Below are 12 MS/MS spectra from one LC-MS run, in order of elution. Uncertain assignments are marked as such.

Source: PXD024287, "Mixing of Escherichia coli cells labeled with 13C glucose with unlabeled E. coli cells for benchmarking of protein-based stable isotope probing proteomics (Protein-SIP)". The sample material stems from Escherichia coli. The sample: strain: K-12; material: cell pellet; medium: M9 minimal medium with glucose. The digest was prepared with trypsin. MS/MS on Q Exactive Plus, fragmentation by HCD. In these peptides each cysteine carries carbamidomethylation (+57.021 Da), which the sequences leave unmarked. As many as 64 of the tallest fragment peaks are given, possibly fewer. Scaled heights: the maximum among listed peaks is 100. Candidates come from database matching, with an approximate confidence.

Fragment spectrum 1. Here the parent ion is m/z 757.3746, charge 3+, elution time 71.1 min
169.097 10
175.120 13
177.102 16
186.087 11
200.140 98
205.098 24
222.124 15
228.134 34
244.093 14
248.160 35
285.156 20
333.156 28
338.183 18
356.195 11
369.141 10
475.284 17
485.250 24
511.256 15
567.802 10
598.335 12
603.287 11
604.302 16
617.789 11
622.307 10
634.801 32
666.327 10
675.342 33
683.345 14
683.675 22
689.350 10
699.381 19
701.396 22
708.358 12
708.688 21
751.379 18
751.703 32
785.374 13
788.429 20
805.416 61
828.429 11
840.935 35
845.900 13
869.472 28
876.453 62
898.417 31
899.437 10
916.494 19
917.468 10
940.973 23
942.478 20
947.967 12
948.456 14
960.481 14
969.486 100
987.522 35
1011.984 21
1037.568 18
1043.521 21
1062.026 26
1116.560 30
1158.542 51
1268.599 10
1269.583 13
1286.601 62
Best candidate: no confident match
Neutral mass: 2269.102 Da

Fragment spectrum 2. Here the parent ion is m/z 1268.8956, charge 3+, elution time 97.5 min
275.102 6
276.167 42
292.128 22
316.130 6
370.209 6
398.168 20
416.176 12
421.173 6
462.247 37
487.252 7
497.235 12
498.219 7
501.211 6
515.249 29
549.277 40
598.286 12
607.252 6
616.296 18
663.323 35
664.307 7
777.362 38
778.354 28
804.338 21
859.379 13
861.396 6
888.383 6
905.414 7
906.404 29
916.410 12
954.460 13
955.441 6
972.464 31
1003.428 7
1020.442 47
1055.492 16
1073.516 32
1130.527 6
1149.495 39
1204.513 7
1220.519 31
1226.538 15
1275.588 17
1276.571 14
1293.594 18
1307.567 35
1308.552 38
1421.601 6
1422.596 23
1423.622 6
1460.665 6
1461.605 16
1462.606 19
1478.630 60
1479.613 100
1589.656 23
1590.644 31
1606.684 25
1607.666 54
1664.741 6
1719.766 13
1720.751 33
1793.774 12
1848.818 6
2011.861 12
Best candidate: GETQVTDQLTGYGQWEYQIQGN[Deamidated]SAENENNSWTR
Estimated confidence: highly likely
Close rivals: n/a
Chemical formula: C161H234N46O62
Protein match: Outer membrane porin C (ompC, Q8XE41)
Neutral mass: 3803.665 Da
Ions assigned:
275.102 6 ?
276.167 42 y(2)
292.128 22 YQ internal
316.130 6 WE internal
370.209 6 QIQ internal
398.168 20 b(4)-H2O
416.176 12 b(4)
421.173 6 EYQ internal
462.247 37 y(3)
487.252 7 a(5)
497.235 12 b(5)-H2O
498.219 7 b(5)-NH3
501.211 6 GQWE internal
515.249 29 b(5)
549.277 40 y(4)
598.286 12 b(6)-H2O
607.252 6 QWEY internal
616.296 18 b(6)
663.323 35 y(5)
664.307 7 ?
777.362 38 y(6)
778.354 28 ?
804.338 21 y(14) 2+
859.379 13 b(8)
861.396 6 ?
888.383 6 y(7)-H2O
905.414 7 ?
906.404 29 y(7)
916.410 12 y(16)-NH3 2+
954.460 13 b(9)-H2O
955.441 6 b(9)-NH3
972.464 31 b(9)
1003.428 7 y(8)-NH3
1020.442 47 y(8)
1055.492 16 b(10)-H2O
1073.516 32 b(10)
1130.527 6 b(11)
1149.495 39 y(9)
1204.513 7 ?
1220.519 31 y(10)
1226.538 15 ?
1275.588 17 b(12)-H2O
1276.571 14 b(12)-NH3
1293.594 18 b(12)
1307.567 35 y(11)
1308.552 38 ?
1421.601 6 ?
1422.596 23 y(12)
1423.622 6 ?
1460.665 6 b(14)-H2O
1461.605 16 y(13)-H2O
1462.606 19 y(13)-NH3
1478.630 60 ?
1479.613 100 y(13)
1589.656 23 y(14)-H2O
1590.644 31 y(14)-NH3
1606.684 25 ?
1607.666 54 y(14)
1664.741 6 b(15)
1719.766 13 ?
1720.751 33 y(15)
1793.774 12 b(16)
1848.818 6 y(16)
2011.861 12 y(17)

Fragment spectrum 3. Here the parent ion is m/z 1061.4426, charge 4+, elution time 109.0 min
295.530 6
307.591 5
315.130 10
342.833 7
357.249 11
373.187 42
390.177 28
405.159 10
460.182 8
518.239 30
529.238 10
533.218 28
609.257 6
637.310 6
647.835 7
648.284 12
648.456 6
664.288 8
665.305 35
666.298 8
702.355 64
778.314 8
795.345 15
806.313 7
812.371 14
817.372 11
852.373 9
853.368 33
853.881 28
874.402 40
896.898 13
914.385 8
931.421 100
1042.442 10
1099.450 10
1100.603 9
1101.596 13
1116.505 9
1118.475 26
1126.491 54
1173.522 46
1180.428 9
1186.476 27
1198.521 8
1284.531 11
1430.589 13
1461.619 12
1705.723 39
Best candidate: NFQQFFGDDSPFCQEGSPFQSSPFCQGGQGGN[Deamidated]GGGQQQK
Estimated confidence: highly likely
Close rivals: n/a
Chemical formula: C181H252N52O64S2
Protein match: Periplasmic serine endoprotease DegP (degP, P0C0V1)
Neutral mass: 4241.741 Da
Ions assigned:
295.530 6 ?
307.591 5 ?
315.130 10 QEG internal
342.833 7 ?
357.249 11 ?
373.187 42 PFQ internal
390.177 28 b(3)
405.159 10 PFC internal
460.182 8 ?
518.239 30 b(4)
529.238 10 ?
533.218 28 PFCQ internal
609.257 6 ?
637.310 6 a(5)
647.835 7 ?
648.284 12 b(5)-NH3
648.456 6 ?
664.288 8 ?
665.305 35 b(5)
666.298 8 ?
702.355 64 y(7)
778.314 8 ?
795.345 15 b(6)-NH3
806.313 7 ?
812.371 14 b(6)
817.372 11 y(8)
852.373 9 b(7)-NH3
853.368 33 y(17) 2+
853.881 28 ?
874.402 40 y(9)
896.898 13 y(18) 2+
914.385 8 y(10)-NH3
931.421 100 y(10)
1042.442 10 y(11)-NH3
1099.450 10 b(9)
1100.603 9 ?
1101.596 13 ?
1116.505 9 y(12)
1118.475 26 ?
1126.491 54 y(22) 2+
1173.522 46 y(13)
1180.428 9 ?
1186.476 27 b(10)
1198.521 8 y(24) 2+
1284.531 11 ?
1430.589 13 b(12)
1461.619 12 y(15)
1705.723 39 y(17)

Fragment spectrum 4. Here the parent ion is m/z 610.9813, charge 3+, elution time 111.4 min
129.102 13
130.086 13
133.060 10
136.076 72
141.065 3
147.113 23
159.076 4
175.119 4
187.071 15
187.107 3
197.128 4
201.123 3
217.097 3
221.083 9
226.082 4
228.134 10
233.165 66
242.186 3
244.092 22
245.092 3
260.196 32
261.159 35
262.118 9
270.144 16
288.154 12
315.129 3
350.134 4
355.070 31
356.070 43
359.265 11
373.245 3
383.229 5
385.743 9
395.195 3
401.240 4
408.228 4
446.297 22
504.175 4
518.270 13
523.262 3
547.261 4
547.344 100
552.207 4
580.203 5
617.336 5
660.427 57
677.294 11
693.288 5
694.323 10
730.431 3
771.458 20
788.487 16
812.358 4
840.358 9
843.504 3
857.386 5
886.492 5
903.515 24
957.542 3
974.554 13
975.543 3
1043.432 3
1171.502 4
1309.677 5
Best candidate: FLFNN[Deamidated]GYADQITSVLK
Estimated confidence: about even
Close rivals: FLFN[Deamidated]NGYADQITSVLK (about even)
Too few site-determining ions to place the modification firmly.
Protein match: Bifunctional aldehyde-alcohol dehydrogenase AdhE (adhE, P0A9Q8)
Neutral mass: 1829.922 Da
Ions assigned, taking the likeliest candidate:
129.102 13 y(1)-H2O
130.086 13 y(1)-NH3
133.060 10 ?
136.076 72 immonium Y
141.065 3 ?
147.113 23 y(1)
159.076 4 AD-CO internal
175.119 4 ?
187.071 15 AD internal
187.107 3 SV internal
197.128 4 ?
201.123 3 ?
217.097 3 ?
221.083 9 ?
226.082 4 ?
228.134 10 ?
233.165 66 a(2)
242.186 3 y(2)-H2O
244.092 22 DQ internal
245.092 3 ?
260.196 32 y(2)
261.159 35 b(2)
262.118 9 FN internal
270.144 16 TSV-H2O internal
288.154 12 TSV internal
315.129 3 ADQ internal
350.134 4 YAD internal
355.070 31 ?
356.070 43 ?
359.265 11 y(3)
373.245 3 ?
383.229 5 ?
385.743 9 y(7)-H2O 2+
395.195 3 ?
401.240 4 ITSV internal
408.228 4 b(3)
446.297 22 y(4)
504.175 4 ?
518.270 13 ?
523.262 3 ?
547.261 4 ?
547.344 100 y(5)
552.207 4 ?
580.203 5 ?
617.336 5 ?
660.427 57 y(6)
677.294 11 b(6)-NH3
693.288 5 ?
694.323 10 b(6)
730.431 3 ?
771.458 20 y(7)-NH3
788.487 16 y(7)
812.358 4 ?
840.358 9 b(7)-NH3
843.504 3 ?
857.386 5 b(7)
886.492 5 y(8)-NH3
903.515 24 y(8)
957.542 3 ?
974.554 13 y(9)
975.543 3 ?
1043.432 3 ?
1171.502 4 b(10)
1309.677 5 ?

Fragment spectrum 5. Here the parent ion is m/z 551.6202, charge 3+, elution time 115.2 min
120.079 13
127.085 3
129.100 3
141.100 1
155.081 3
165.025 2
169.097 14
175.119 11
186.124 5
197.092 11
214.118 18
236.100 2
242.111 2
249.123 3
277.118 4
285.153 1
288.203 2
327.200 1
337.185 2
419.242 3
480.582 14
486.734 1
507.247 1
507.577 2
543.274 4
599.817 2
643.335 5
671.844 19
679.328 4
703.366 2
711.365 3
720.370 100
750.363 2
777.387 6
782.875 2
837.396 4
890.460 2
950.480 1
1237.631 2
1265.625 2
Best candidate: unidentified
Neutral mass: 1651.839 Da

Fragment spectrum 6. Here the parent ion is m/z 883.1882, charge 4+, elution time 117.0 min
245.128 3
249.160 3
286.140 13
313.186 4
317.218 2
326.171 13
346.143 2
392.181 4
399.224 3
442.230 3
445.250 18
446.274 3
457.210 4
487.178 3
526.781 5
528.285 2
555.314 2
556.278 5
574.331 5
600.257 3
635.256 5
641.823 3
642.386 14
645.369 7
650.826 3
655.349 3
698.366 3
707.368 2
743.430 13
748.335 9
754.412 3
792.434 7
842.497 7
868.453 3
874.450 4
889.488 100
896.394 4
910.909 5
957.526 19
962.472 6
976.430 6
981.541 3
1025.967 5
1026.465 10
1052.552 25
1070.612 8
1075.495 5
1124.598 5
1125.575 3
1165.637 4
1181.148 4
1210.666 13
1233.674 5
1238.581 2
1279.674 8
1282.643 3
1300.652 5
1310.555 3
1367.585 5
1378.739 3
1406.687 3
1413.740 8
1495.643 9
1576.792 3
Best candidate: GQDDAIMEEHQIQPIDMVVVNLYPFAQTVAR via the M+2 peak
Estimated confidence: almost certain
Close rivals: n/a
Chemical formula: C155H243N41O49S2
Protein match: Bifunctional purine biosynthesis protein PurH (purH, Q8X611)
Neutral mass: 3528.724 Da (M+2 peak)
Ions assigned:
245.128 3 PF internal
249.160 3 ?
286.140 13 ?
313.186 4 VVN internal
317.218 2 ?
326.171 13 PID internal
346.143 2 DMV internal
392.181 4 ?
399.224 3 ?
442.230 3 ?
445.250 18 y(8) 2+
446.274 3 y(4)
457.210 4 PIDM internal
487.178 3 b(5)
526.781 5 y(9) 2+
528.285 2 ?
555.314 2 ?
556.278 5 PIDMV internal
574.331 5 y(5)
600.257 3 b(6)
635.256 5 ?
641.823 3 ?
642.386 14 ?
645.369 7 y(6)
650.826 3 ?
655.349 3 PIDMVV internal
698.366 3 ?
707.368 2 ?
743.430 13 ?
748.335 9 b(13) 2+
754.412 3 ?
792.434 7 y(7)
842.497 7 ?
868.453 3 ?
874.450 4 ?
889.488 100 y(8)
896.394 4 ?
910.909 5 b(16) 2+
957.526 19 ?
962.472 6 ?
976.430 6 b(17) 2+
981.541 3 ?
1025.967 5 b(18) 2+
1026.465 10 b(18) 2+ isotope
1052.552 25 y(9)
1070.612 8 ?
1075.495 5 b(19) 2+
1124.598 5 ?
1125.575 3 ?
1165.637 4 y(10)
1181.148 4 ?
1210.666 13 ?
1233.674 5 ?
1238.581 2 b(22) 2+
1279.674 8 y(11)
1282.643 3 ?
1300.652 5 ?
1310.555 3 ?
1367.585 5 b(12)
1378.739 3 y(12)
1406.687 3 ?
1413.740 8 ?
1495.643 9 b(13)
1576.792 3 ?

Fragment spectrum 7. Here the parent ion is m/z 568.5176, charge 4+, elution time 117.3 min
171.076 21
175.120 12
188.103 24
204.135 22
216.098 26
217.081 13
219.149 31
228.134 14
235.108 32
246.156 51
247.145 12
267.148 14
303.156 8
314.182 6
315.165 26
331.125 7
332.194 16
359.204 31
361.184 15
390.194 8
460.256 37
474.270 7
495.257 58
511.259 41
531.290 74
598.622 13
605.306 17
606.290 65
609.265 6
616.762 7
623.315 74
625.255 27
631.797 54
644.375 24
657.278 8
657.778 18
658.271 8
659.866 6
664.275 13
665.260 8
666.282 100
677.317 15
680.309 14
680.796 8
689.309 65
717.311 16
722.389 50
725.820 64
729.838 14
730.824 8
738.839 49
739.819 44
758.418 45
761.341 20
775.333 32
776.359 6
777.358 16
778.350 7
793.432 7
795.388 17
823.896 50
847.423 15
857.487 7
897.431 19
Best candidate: NTDFFGLVDGLNFAVQYQGK and a potassium ion in place of a proton (+37.956 Da), position not fixed by the fragments
Estimated confidence: highly likely
Close rivals: n/a
Protein match: Outer membrane porin C (ompC, Q8XE41)
Neutral mass: 2270.041 Da
Ions assigned:
171.076 21 ?
175.120 12 ?
188.103 24 a(2)
204.135 22 y(2)
216.098 26 b(2)
217.081 13 TD internal
219.149 31 ?
228.134 14 LN internal
235.108 32 ?
246.156 51 ?
247.145 12 ?
267.148 14 ?
303.156 8 ?
314.182 6 y(3)-H2O
315.165 26 y(3)-NH3
331.125 7 b(3)
332.194 16 y(3)
359.204 31 ?
361.184 15 ?
390.194 8 ?
460.256 37 ?
474.270 7 ?
495.257 58 y(4)
511.259 41 ?
531.290 74 ?
598.622 13 ?
605.306 17 ?
606.290 65 y(5)-NH3
609.265 6 ?
616.762 7 ?
623.315 74 y(5)
625.255 27 b(5)
631.797 54 ?
644.375 24 ?
657.278 8 ?
657.778 18 ?
658.271 8 ?
659.866 6 ?
664.275 13 b(6)-H2O
665.260 8 b(6)-NH3
666.282 100 ?
677.317 15 ?
680.309 14 y(12)-H2O 2+
680.796 8 y(12)-NH3 2+
689.309 65 y(12) 2+
717.311 16 ?
722.389 50 y(6)
725.820 64 ?
729.838 14 y(13)-H2O 2+
730.824 8 ?
738.839 49 y(13) 2+
739.819 44 ?
758.418 45 ?
761.341 20 ?
775.333 32 ?
776.359 6 ?
777.358 16 b(7)-H2O
778.350 7 b(7)-NH3
793.432 7 y(7)
795.388 17 y(14) 2+
823.896 50 y(15) 2+
847.423 15 ?
857.487 7 ?
897.431 19 y(16) 2+

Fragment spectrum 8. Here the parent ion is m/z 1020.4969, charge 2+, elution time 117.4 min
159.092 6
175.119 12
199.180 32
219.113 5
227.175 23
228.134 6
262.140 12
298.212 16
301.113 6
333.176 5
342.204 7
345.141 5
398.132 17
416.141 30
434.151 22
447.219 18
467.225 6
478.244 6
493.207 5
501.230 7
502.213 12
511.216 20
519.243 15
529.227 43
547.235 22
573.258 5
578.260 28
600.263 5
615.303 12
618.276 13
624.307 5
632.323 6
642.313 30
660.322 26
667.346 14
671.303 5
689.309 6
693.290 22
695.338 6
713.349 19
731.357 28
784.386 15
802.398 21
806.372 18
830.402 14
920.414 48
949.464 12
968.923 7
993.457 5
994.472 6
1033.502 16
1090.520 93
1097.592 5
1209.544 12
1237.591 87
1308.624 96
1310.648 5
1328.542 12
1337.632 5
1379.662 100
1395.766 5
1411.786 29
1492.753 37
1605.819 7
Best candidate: SGSSDLLAAFGINLDMNADK via the M+1 peak
Estimated confidence: almost certain
Close rivals: n/a
Chemical formula: C86H139N23O32S
Protein match: Bifunctional protein TrpGD (trpGD, P00904)
Neutral mass: 2038.979 Da (M+1 peak)
Ions assigned:
159.092 6 ?
175.119 12 ?
199.180 32 LL-CO internal
219.113 5 AF internal
227.175 23 LL internal
228.134 6 IN internal
262.140 12 y(2)
298.212 16 LLA internal
301.113 6 b(4)-H2O
333.176 5 y(3)
342.204 7 DLL internal
345.141 5 ?
398.132 17 ?
416.141 30 b(5)-H2O
434.151 22 b(5)
447.219 18 y(4)
467.225 6 ?
478.244 6 ?
493.207 5 ?
501.230 7 ?
502.213 12 ?
511.216 20 ?
519.243 15 a(6)
529.227 43 b(6)-H2O
547.235 22 b(6)
573.258 5 ?
578.260 28 y(5)
600.263 5 ?
615.303 12 ?
618.276 13 ?
624.307 5 ?
632.323 6 a(7)
642.313 30 b(7)-H2O
660.322 26 b(7)
667.346 14 ?
671.303 5 ?
689.309 6 ?
693.290 22 y(6)
695.338 6 ?
713.349 19 b(8)-H2O
731.357 28 b(8)
784.386 15 b(9)-H2O
802.398 21 b(9)
806.372 18 y(7)
830.402 14 ?
920.414 48 y(8)
949.464 12 b(10)
968.923 7 ?
993.457 5 ?
994.472 6 ?
1033.502 16 y(9)
1090.520 93 y(10)
1097.592 5 ?
1209.544 12 ?
1237.591 87 y(11)
1308.624 96 y(12)
1310.648 5 ?
1328.542 12 ?
1337.632 5 ?
1379.662 100 y(13)
1395.766 5 ?
1411.786 29 ?
1492.753 37 y(14)
1605.819 7 y(15)

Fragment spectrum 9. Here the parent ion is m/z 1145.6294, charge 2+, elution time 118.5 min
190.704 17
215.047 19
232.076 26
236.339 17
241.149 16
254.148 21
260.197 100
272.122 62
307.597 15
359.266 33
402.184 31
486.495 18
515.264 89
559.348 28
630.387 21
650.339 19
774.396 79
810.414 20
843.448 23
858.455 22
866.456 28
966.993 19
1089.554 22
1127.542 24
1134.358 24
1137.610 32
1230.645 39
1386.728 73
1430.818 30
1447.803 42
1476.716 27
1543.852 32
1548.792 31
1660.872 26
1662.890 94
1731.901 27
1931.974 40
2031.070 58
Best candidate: not identified
Neutral mass: 2289.244 Da

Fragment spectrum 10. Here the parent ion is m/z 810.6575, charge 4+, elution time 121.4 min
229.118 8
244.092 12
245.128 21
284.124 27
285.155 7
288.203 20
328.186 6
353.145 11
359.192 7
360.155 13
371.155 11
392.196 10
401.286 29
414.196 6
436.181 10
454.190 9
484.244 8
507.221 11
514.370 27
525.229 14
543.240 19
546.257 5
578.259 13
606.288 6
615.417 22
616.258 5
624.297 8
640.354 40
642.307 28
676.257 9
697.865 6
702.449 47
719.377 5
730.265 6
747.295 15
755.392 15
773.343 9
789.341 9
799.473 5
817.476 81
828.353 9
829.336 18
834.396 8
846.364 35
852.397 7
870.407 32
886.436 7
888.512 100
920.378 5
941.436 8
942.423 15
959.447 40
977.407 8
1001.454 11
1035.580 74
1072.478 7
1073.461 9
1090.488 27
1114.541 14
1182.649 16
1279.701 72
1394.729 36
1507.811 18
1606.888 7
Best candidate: GINESDMVLMPDASTAVIDPFFADSTLIIR via the M+1 peak
Estimated confidence: almost certain
Close rivals: n/a
Chemical formula: C143H228N34O47S2
Protein match: Glutamine synthetase (glnA, P0A9C7)
Neutral mass: 3238.601 Da (M+1 peak)
Ions assigned:
229.118 8 ID internal
244.092 12 NE internal
245.128 21 PF internal
284.124 27 PDA internal
285.155 7 b(3)
288.203 20 y(2)
328.186 6 VID internal
353.145 11 ?
359.192 7 STAV internal
360.155 13 DPF internal
371.155 11 PDAS internal
392.196 10 PFF internal
401.286 29 y(3)
414.196 6 b(4)
436.181 10 ?
454.190 9 ?
484.244 8 ?
507.221 11 DPFF internal
514.370 27 y(4)
525.229 14 ?
543.240 19 PDASTA internal
546.257 5 ?
578.259 13 PFFAD internal
606.288 6 ?
615.417 22 y(5)
616.258 5 b(6)
624.297 8 ?
640.354 40 y(11) 2+
642.307 28 ?
676.257 9 ?
697.865 6 y(12) 2+
702.449 47 y(6)
719.377 5 ?
730.265 6 b(7)-NH3
747.295 15 b(7)
755.392 15 ?
773.343 9 ?
789.341 9 ?
799.473 5 y(7)-H2O
817.476 81 y(7)
828.353 9 b(8)-H2O
829.336 18 b(8)-NH3
834.396 8 ?
846.364 35 b(8)
852.397 7 ?
870.407 32 ?
886.436 7 ?
888.512 100 y(8)
920.378 5 ?
941.436 8 b(9)-H2O
942.423 15 b(9)-NH3
959.447 40 b(9)
977.407 8 ?
1001.454 11 ?
1035.580 74 y(9)
1072.478 7 b(10)-H2O
1073.461 9 b(10)-NH3
1090.488 27 b(10)
1114.541 14 ?
1182.649 16 y(10)
1279.701 72 y(11)
1394.729 36 y(12)
1507.811 18 y(13)
1606.888 7 y(14)

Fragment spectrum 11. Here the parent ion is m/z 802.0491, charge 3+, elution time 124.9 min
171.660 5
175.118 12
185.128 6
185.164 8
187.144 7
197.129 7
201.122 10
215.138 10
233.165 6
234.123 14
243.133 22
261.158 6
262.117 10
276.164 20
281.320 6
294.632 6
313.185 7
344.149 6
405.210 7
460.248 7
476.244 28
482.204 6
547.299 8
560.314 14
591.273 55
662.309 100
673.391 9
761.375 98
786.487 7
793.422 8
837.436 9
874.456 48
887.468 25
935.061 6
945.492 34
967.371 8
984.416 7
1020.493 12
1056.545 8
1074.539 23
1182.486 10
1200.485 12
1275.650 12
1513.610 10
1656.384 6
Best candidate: NFGYEEM[Oxidation]LSELEAIVADAETR via the M+1 peak
Estimated confidence: highly likely
Close rivals: n/a
Chemical formula: C103H159N25O39S
Protein match: Uncharacterized protein YhaL (yhaL, P42625)
Neutral mass: 2403.125 Da (M+1 peak)
Ions assigned:
171.660 5 ?
175.118 12 y(1)
185.128 6 AI internal
185.164 8 ?
187.144 7 ?
197.129 7 ?
201.122 10 LS internal
215.138 10 EL-CO internal
233.165 6 ?
234.123 14 a(2)
243.133 22 EL internal
261.158 6 ?
262.117 10 b(2)
276.164 20 y(2)
281.320 6 ?
294.632 6 ?
313.185 7 ?
344.149 6 ?
405.210 7 y(3)
460.248 7 ?
476.244 28 y(4)
482.204 6 b(4)
547.299 8 ?
560.314 14 ?
591.273 55 y(5)
662.309 100 y(6)
673.391 9 ?
761.375 98 y(7)
786.487 7 ?
793.422 8 ?
837.436 9 ?
874.456 48 y(8)
887.468 25 ?
935.061 6 ?
945.492 34 y(9)
967.371 8 ?
984.416 7 ?
1020.493 12 ?
1056.545 8 y(10)-H2O
1074.539 23 y(10)
1182.486 10 ?
1200.485 12 ?
1275.650 12 ?
1513.610 10 ?
1656.384 6 ?

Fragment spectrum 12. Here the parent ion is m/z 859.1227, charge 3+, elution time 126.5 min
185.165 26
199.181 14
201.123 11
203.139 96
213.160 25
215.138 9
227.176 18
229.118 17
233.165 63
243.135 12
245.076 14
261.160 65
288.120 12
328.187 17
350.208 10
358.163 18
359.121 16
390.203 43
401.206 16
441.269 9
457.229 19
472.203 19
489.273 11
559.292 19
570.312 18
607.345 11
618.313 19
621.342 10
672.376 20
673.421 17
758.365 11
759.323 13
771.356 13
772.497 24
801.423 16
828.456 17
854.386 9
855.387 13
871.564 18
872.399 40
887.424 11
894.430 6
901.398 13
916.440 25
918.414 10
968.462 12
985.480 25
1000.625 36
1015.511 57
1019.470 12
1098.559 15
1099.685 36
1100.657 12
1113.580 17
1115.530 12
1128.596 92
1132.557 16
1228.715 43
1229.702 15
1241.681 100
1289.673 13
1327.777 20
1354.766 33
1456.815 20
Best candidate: LKDMALEDVLIITGELDENLFLA
Estimated confidence: highly likely
Close rivals: n/a
Chemical formula: C116H191N25O38S
Protein match: Large ribosomal subunit protein uL4 (rplD, P60725)
Neutral mass: 2574.346 Da
Ions assigned:
185.165 26 ?
199.181 14 ?
201.123 11 ?
203.139 96 y(2)
213.160 25 ?
215.138 9 ?
227.176 18 ?
229.118 17 ?
233.165 63 ?
243.135 12 ?
245.076 14 ?
261.160 65 ?
288.120 12 TGE internal
328.187 17 DVL internal
350.208 10 y(3)
358.163 18 LED internal
359.121 16 DEN internal
390.203 43 ?
401.206 16 ITGE internal
441.269 9 DVLI internal
457.229 19 LEDV internal
472.203 19 LDEN internal
489.273 11 ?
559.292 19 b(5)
570.312 18 ?
607.345 11 ?
618.313 19 ?
621.342 10 b(11) 2+
672.376 20 b(6)
673.421 17 ?
758.365 11 ?
759.323 13 ?
771.356 13 ?
772.497 24 ?
801.423 16 b(7)
828.456 17 ?
854.386 9 ?
855.387 13 ?
871.564 18 ?
872.399 40 ?
887.424 11 ?
894.430 6 ?
901.398 13 ?
916.440 25 b(8)
918.414 10 ?
968.462 12 ?
985.480 25 ?
1000.625 36 ?
1015.511 57 b(9)
1019.470 12 ?
1098.559 15 ?
1099.685 36 ?
1100.657 12 ?
1113.580 17 b(20) 2+
1115.530 12 ?
1128.596 92 b(10)
1132.557 16 ?
1228.715 43 ?
1229.702 15 ?
1241.681 100 b(11)
1289.673 13 ?
1327.777 20 ?
1354.766 33 b(12)
1456.815 20 ?